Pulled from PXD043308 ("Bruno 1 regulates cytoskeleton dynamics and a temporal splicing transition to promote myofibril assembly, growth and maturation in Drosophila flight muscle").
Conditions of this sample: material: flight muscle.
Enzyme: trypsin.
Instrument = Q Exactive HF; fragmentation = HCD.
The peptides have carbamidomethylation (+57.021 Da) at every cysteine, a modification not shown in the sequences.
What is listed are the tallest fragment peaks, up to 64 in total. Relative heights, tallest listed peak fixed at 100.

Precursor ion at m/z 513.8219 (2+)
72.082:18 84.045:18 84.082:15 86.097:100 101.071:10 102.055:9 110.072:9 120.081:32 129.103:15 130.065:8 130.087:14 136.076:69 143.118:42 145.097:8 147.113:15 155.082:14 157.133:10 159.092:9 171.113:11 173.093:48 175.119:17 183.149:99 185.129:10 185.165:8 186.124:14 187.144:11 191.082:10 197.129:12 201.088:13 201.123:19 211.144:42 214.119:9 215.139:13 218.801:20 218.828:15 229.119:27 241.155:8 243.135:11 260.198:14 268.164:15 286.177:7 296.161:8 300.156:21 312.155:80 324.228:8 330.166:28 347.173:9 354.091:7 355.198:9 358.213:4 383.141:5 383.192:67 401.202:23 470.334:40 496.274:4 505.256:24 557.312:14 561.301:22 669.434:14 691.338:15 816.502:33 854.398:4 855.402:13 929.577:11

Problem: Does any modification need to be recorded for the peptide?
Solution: No, there is none to report.

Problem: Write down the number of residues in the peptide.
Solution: 9 amino acid residues.

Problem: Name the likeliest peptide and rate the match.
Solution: PLFAQPIIK
Conf.: almost certain, 99%

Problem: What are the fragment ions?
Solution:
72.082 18 unknown
84.045 18 imm(Q-17)
84.082 15 imm(K-17)
86.097 100 imm(L/I)
101.071 10 imm(Q)
102.055 9 unknown
110.072 9 unknown
120.081 32 imm(F)
129.103 15 y1-18
130.065 8 unknown
130.087 14 y1-17
136.076 69 unknown
143.118 42 unknown
145.097 8 unknown
147.113 15 y1
155.082 14 unknown
157.133 10 unknown
159.092 9 unknown
171.113 11 unknown
173.093 48 unknown
175.119 17 unknown
183.149 99 a2
185.129 10 unknown
185.165 8 unknown
186.124 14 unknown
187.144 11 unknown
191.082 10 unknown
197.129 12 unknown
201.088 13 unknown
201.123 19 unknown
211.144 42 b2
214.119 9 unknown
215.139 13 unknown
218.801 20 unknown
218.828 15 unknown
229.119 27 unknown
241.155 8 unknown
243.135 11 unknown
260.198 14 y2
268.164 15 unknown
286.177 7 unknown
296.161 8 unknown
300.156 21 unknown
312.155 80 unknown
324.228 8 int PII
330.166 28 unknown
347.173 9 int FAQ
354.091 7 unknown
355.198 9 unknown
358.213 4 b3
383.141 5 unknown
383.192 67 unknown
401.202 23 unknown
470.334 40 y4
496.274 4 unknown
505.256 24 unknown
557.312 14 b5
561.301 22 unknown
669.434 14 y6
691.338 15 unknown
816.502 33 y7
854.398 4 unknown
855.402 13 unknown
929.577 11 y8

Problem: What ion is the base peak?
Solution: The signal at m/z 86.097 corresponds to imm(L/I), namely the immonium ion of leucine or isoleucine.

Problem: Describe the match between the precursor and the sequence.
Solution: +1.8 ppm, based on a calculated m/z of 513.8210.

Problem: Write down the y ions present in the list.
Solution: y1, y2, y4, y6, y7 and y8.